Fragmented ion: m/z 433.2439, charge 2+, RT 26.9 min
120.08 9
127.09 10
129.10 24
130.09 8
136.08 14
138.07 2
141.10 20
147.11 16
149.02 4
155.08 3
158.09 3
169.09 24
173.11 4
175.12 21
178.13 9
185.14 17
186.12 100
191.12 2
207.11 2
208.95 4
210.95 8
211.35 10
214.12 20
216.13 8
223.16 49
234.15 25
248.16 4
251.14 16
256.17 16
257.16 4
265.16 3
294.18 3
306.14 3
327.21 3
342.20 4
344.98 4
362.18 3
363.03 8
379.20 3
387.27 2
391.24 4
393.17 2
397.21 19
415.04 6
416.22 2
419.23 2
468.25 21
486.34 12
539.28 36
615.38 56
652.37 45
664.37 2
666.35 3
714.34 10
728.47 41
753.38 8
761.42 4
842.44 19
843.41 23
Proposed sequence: NVIAAYSK
ID confidence: 0.99
Modified residues: none; Elemental formula: C39H64N10O12; Mass error: +3.2 ppm; Matched intensity: 45%; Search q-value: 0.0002; From protein: Glutamine synthetase family protein (BruAb2_0464, Q578P8); Protein positions: 148-155; Neutral mass: 864.473 Da; Order taken from the database: N1-V2
Peak labels: 147.11: y1; 234.15: y2; 397.21: y3; 468.25: y4; 539.28: y5; 652.37: y6; 214.12: b2; 327.21: b3; 129.10: y1-H2O; 130.09: y1-NH3; 216.13: y2-H2O; 379.20: y3-H2O; 186.12: a2; 256.17: IAA internal; 306.14: AAY internal; 419.23: IAAY internal; 136.08: immonium Y
Likely interfering peptide: HIEVIVR, charge 2, m/z 433.27; its peaks: 175.12: y1; 387.27: y3; 486.34: y4; 615.38: y5; 728.47: y6

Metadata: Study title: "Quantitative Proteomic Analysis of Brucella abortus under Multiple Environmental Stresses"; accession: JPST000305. The origin of the sample is Brucella abortus. Sample details: strain: 104-M; material: cells. Digestion enzyme: trypsin. The mass spectrometer used for acquisition was Q Exactive.